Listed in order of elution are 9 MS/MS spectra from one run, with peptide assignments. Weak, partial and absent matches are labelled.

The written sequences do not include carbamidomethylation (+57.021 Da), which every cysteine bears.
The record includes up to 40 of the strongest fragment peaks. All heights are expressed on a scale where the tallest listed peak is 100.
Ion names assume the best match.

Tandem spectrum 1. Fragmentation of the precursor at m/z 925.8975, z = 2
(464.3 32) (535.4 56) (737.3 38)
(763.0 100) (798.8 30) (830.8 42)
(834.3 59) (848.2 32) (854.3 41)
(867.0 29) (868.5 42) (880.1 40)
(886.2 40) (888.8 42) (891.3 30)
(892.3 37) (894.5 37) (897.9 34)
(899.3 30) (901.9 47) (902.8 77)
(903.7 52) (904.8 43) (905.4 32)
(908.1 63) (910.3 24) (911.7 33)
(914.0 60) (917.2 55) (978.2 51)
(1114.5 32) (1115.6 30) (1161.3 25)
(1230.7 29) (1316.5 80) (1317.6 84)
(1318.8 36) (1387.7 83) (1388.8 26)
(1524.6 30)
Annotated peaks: 763.0 = y_13²⁺ | 1387.7 = y_12 | 1316.5 = y_11 | 834.3 = y_15²⁺ | 535.4 = b_6 | 917.2 = p-H2O²⁺ | 737.3 = b_8 | 464.3 = b_5 | 1114.5 = y_9 | 1524.6 = y_13 | 798.8 = y_14²⁺ | 1388.8 = y_12 M+1
Top candidate: ALAAHASDCTECGSCLK
Estimated confidence: 0.90
Lower-ranked matches: none in contention

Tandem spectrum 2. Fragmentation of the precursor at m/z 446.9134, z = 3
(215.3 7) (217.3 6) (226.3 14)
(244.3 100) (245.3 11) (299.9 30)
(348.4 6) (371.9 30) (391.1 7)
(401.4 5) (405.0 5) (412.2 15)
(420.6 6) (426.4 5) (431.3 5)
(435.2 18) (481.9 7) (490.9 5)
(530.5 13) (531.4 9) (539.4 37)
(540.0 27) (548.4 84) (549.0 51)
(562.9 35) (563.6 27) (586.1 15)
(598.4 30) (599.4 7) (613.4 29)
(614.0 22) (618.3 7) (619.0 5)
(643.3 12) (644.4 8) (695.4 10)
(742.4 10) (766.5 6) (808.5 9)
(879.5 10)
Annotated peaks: 244.3 = y_2 | 548.4 = b_10²⁺ | 539.4 = b_10-H2O²⁺ | 562.9 = y_10²⁺ | 613.4 = y_11²⁺ | 695.4 = b_6 | 879.5 = b_8 | 808.5 = b_7 | 481.9 = b_9-H2O²⁺ | 215.3 = b_2 | 348.4 = b_6²⁺ | 431.3 = b_8-H2O²⁺ | 490.9 = b_9²⁺ | 405.0 = b_7²⁺
Top candidate: ITTHIELATDPK
Estimated confidence: 0.99
Lower-ranked matches: none in contention

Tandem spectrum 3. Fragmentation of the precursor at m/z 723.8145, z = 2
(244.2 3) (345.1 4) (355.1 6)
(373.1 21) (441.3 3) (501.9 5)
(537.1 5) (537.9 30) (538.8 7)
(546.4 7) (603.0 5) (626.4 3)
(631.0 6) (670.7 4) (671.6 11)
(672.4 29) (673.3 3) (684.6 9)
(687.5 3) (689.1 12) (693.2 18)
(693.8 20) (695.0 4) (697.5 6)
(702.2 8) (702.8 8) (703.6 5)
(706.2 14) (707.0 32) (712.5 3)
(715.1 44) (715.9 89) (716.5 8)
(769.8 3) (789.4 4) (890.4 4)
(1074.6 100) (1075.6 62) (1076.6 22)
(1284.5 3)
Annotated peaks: 1074.6 = y_9 | 1075.6 = y_9 M+1 | 715.1 = p-H2O²⁺ | 537.9 = y_9²⁺ | 373.1 = b_4 | 355.1 = b_4-H2O | 631.0 = y_11²⁺ | 789.4 = y_6 | 890.4 = y_7 | 345.1 = a_4 | 626.4 = y_5 | 441.3 = y_3 | 244.2 = b_3
Top candidate: GEGEPSTYNAYMK
Estimated confidence: 0.99
Lower-ranked matches: none in contention

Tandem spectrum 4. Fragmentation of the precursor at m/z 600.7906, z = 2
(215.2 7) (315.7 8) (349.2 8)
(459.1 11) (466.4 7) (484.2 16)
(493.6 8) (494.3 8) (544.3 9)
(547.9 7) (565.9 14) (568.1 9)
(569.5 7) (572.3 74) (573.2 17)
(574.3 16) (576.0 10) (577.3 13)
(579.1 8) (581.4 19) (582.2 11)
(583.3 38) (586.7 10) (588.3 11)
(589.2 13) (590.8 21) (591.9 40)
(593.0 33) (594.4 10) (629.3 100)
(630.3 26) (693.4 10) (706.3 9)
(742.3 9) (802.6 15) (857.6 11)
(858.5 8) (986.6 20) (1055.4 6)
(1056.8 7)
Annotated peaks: 629.3 = y_5 | 572.3 = b_5 | 591.9 = p-H2O²⁺ | 630.3 = y_5 M+1 | 986.6 = y_8 | 573.2 = b_5 M+1 | 857.6 = y_7 | 459.1 = b_4 | 544.3 = a_5 | 742.3 = y_6 | 858.5 = y_7 M+1 | 215.2 = b_2
Top candidate: DVEDIPEEVR
Estimated confidence: 0.90
Lower-ranked matches: none in contention

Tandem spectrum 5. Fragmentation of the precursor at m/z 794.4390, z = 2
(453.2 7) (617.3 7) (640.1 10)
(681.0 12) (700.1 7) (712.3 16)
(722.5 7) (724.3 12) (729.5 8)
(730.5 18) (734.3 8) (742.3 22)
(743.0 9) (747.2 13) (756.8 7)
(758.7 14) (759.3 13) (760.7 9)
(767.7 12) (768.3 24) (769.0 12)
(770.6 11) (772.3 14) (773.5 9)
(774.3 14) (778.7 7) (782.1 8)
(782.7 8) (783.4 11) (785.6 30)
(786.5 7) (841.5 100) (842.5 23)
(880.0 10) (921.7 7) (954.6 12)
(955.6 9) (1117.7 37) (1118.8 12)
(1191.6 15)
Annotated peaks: 841.5 = y_7 | 1117.7 = y_9 | 785.6 = p-H2O²⁺ | 842.5 = y_7 M+1 | 954.6 = y_8 | 1118.8 = y_9 M+1 | 681.0 = y_12²⁺ | 955.6 = y_8 M+1 | 729.5 = b_7-H2O | 453.2 = b_5-H2O | 617.3 = b_6-NH3
Top candidate: NIGSVYLPCKPAIR
Estimated confidence: 0.90
Lower-ranked matches: none in contention

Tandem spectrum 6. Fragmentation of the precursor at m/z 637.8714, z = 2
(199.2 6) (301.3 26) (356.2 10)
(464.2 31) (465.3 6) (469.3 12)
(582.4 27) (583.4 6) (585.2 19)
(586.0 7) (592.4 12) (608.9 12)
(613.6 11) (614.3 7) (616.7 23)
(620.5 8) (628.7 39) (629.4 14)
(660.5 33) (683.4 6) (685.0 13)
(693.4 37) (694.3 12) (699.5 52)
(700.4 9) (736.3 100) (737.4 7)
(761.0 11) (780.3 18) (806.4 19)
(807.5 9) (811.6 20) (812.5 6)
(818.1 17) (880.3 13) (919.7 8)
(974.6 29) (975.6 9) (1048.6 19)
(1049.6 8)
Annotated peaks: 628.7 = p-H2O²⁺ | 693.4 = y_6 | 464.2 = y_4 | 974.6 = b_8 | 582.4 = b_5 | 301.3 = y_3 | 811.6 = b_7 | 806.4 = y_7 | 1048.6 = y_9 | 469.3 = b_4 | 694.3 = y_6 M+1 | 592.4 = y_5 | 356.2 = b_3 | 975.6 = b_8 M+1 | 807.5 = y_7 M+1 | 919.7 = y_8 | 1049.6 = y_9 M+1 | 583.4 = b_5 M+1 | 683.4 = b_6 | 812.5 = b_7 M+1 | 465.3 = y_4 M+1 | 199.2 = a_2
Top candidate: ILEILTQYPGK
Estimated confidence: 0.99
Lower-ranked matches: none in contention

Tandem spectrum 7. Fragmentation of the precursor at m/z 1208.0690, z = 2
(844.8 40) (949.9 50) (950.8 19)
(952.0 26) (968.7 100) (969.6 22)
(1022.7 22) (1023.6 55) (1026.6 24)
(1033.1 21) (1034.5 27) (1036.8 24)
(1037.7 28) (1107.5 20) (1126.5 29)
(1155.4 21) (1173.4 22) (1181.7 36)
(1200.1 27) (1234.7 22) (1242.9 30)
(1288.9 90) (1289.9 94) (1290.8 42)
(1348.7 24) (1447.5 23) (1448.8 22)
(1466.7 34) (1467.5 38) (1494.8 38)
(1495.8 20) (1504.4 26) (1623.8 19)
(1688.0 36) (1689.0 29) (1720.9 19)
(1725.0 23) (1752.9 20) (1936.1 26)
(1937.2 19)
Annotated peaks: 1494.8 = y_13 | 1181.7 = y_10 | 1034.5 = b_9 | 1234.7 = b_11 | 1495.8 = y_13 M+1 | 1752.9 = b_15 | 1623.8 = b_14
Top candidate: AREEGYSQIAELFEETATNEK
Estimated confidence: 0.90
Lower-ranked matches: none in contention

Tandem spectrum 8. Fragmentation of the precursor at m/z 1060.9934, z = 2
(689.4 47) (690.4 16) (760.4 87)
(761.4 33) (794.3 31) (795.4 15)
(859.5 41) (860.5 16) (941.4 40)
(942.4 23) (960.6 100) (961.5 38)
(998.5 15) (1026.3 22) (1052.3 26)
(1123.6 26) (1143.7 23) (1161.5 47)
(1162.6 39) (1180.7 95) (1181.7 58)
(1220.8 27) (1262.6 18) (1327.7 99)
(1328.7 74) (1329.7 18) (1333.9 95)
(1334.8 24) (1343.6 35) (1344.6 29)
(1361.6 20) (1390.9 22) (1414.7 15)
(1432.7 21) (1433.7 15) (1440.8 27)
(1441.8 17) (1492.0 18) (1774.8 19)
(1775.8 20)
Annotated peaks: 960.6 = y_9 | 1327.7 = y_12 | 1180.7 = y_11 | 760.4 = y_7 | 1328.7 = y_12 M+1 | 1181.7 = y_11 M+1 | 1161.5 = b_10 | 689.4 = y_6 | 859.5 = y_8 | 941.4 = b_8 | 1162.6 = b_10 M+1 | 961.5 = y_9 M+1 | 1343.6 = b_12-H2O | 761.4 = y_7 M+1 | 794.3 = b_7 | 1344.6 = b_12-H2O M+1 | 1440.8 = y_13 | 1123.6 = y_10 | 1052.3 = p-H2O²⁺ | 1143.7 = b_10-H2O | 942.4 = b_8 M+1 | 1432.7 = b_13 | 1775.8 = b_16 M+1 | 1361.6 = b_12 | 1774.8 = b_16 | 1262.6 = b_11 | 1441.8 = y_13 M+1 | 690.4 = y_6 M+1 | 860.5 = y_8 M+1 | 795.4 = b_7 M+1 | 1433.7 = b_13 M+1 | 1414.7 = b_13-H2O | 998.5 = b_9
Top candidate: SDAEDYIFGYTVANDITAR
Estimated confidence: 0.99
Lower-ranked matches: none in contention

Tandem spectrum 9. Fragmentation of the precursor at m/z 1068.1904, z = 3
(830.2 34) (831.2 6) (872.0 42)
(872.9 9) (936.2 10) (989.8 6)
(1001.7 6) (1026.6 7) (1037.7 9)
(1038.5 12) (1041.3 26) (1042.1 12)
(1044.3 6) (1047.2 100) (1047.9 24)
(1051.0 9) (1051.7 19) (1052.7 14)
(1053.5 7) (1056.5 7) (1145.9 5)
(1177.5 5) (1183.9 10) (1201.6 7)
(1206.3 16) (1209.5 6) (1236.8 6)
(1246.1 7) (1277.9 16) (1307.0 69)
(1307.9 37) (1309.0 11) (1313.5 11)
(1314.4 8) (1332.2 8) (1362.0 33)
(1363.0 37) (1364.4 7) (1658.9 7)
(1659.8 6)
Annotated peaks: 830.2 = y_14²⁺ | 1051.7 = y_9 | 1277.9 = y_22²⁺ or b_23²⁺ | 1313.5 = y_23²⁺ | 1236.8 = y_11 | 1209.5 = y_21²⁺
Top candidate: ETYALAHELAEMALM[Oxidation]EFGKPFGTQNFLK
Estimated confidence: 0.75
Lower-ranked matches: ETYALAHELAEM[Oxidation]ALMEFGKPFGTQNFLK [0.15]

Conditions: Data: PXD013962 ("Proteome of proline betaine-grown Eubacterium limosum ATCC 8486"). The sample material stems from Eubacterium limosum. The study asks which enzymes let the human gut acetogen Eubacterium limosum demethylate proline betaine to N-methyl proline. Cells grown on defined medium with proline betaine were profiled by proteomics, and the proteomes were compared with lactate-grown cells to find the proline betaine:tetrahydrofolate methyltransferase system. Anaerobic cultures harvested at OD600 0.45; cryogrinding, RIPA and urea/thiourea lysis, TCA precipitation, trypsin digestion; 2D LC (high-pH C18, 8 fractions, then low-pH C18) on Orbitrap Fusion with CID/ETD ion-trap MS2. Sample details: strain: ATCC 8486; material: cells; medium: defined medium with 50 mM proline betaine; treatment: growth substrate proline betaine. The proteins underwent trypsin digestion. Analysis was carried out on Orbitrap Fusion. MS2 resolution: low (0.5 m/z tolerance).